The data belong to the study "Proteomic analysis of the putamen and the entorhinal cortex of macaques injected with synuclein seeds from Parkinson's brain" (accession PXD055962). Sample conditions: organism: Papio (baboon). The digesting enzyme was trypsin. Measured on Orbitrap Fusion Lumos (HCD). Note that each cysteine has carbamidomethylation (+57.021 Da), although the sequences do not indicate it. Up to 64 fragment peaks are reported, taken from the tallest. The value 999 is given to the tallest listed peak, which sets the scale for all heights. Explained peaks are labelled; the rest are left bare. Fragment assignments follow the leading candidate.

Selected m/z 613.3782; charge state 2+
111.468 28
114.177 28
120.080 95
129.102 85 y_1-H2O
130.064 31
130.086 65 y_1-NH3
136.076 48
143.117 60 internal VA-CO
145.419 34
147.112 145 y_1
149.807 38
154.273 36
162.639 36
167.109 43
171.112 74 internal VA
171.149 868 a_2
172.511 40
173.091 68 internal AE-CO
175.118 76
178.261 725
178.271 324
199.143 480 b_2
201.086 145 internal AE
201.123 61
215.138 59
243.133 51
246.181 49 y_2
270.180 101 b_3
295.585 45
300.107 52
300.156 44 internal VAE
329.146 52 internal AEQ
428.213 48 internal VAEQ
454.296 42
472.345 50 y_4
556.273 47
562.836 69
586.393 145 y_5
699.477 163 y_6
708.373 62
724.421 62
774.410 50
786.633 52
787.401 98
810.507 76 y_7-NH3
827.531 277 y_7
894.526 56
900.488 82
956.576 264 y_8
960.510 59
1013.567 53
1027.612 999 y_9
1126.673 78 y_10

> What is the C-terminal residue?
K, that is, lysine.

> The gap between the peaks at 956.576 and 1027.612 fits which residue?
The gap amounts to 71.036; the matching residue is alanine (A) at residue mass 71.037.

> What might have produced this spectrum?
1) VVAEQLNLLVK [0.99]

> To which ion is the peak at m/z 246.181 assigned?
The ion at m/z 246.181 is y_2, corresponding to the last 2 residues (VK), charge 1+.

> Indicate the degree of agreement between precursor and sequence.
The calculated m/z is 613.3794, so the error is -1.9 ppm.

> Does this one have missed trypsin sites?
The peptide contains none.

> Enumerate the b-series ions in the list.
b2 and b3.